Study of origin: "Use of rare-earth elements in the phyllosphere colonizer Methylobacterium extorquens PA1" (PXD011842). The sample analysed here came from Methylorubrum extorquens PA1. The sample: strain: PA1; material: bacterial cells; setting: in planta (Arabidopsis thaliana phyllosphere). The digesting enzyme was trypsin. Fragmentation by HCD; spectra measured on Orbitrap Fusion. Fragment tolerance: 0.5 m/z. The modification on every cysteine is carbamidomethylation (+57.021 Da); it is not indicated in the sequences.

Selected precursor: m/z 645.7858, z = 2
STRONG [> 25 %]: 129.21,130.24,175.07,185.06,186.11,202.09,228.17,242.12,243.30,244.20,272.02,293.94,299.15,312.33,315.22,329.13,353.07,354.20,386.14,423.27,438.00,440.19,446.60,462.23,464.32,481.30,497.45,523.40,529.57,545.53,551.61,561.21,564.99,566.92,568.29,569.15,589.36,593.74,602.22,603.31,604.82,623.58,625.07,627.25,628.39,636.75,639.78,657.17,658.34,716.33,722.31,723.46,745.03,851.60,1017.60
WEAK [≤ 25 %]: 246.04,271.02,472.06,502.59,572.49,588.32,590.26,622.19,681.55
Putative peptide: (-17.03)-QSLQEEEAM(+15.99)AR (99%)
Modified residues: cyclisation to pyroglutamate on the N-terminus and oxidation on M9; Calculated monoisotopic mass: 1289.5558 Da; Share of listed intensity explained: 21%; Backbone bonds with an ion: 6 of 10
Fragment matches: 175.07 -> y1 | 246.04 -> y2 | 464.32 -> y4 | 722.31 -> y6 | 851.60 -> y7 | 312.33 -> b3 | 440.19 -> b4 | 569.15 -> b5 | 228.17 -> y2-H2O | 423.27 -> b4-NH3 | 636.75 -> precursor-H2O++